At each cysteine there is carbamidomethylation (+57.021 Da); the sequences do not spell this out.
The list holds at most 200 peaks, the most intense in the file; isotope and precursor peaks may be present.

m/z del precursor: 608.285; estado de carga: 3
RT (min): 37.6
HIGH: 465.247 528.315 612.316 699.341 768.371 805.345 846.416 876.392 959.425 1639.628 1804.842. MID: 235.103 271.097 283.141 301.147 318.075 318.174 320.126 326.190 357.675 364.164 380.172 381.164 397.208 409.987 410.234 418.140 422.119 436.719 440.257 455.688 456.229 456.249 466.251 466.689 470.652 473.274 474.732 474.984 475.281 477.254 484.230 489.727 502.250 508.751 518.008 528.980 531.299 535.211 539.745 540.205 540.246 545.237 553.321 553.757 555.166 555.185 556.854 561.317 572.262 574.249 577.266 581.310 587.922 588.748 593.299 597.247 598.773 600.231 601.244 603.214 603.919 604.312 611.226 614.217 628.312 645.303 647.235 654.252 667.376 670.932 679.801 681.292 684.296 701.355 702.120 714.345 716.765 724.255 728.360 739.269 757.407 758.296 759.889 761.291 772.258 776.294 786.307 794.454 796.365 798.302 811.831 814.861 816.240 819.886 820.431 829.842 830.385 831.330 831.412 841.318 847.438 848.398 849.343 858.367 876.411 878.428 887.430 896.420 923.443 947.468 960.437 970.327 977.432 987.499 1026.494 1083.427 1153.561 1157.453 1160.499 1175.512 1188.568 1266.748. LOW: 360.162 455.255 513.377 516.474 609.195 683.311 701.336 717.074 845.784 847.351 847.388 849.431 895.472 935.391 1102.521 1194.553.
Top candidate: KSGSLGDCATFSFFGNK [confident, 99%]
Modified residues: only the fixed ones
Molecular formula: C80H119N21O26S
Share of listed intensity explained: 29%
Cleavages seen: 8 of 16
From protein: GDP-perosamine synthase (per, Q9A9H3)
Residues: 170-186
Stretches of unproven order: K1-L5, G6-C8, G15-K17
Fragment matches: 301.147 y(3)-NH3, 318.174 y(3), 455.255 b(5)-H2O, 456.249 b(5)-NH3, 465.247 y(4), 473.274 b(5), 553.757 b(11)-H2O++, 612.316 y(5), 679.801 b(13)++, 699.341 y(6), 805.345 b(8), 846.416 y(7), 848.398 a(9), 858.367 b(9)-H2O, 876.392 b(9), 947.468 y(8), 959.425 b(10)-H2O, 977.432 b(10), 1160.499 y(10)-H2O

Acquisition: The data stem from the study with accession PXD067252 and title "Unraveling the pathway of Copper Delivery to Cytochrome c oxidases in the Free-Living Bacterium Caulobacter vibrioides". The sample was prepared from Caulobacter vibrioides NA1000. Sample details: strain: NA1000; material: whole cells. The proteins were cleaved with trypsin. The peptides were measured on timsTOF Pro.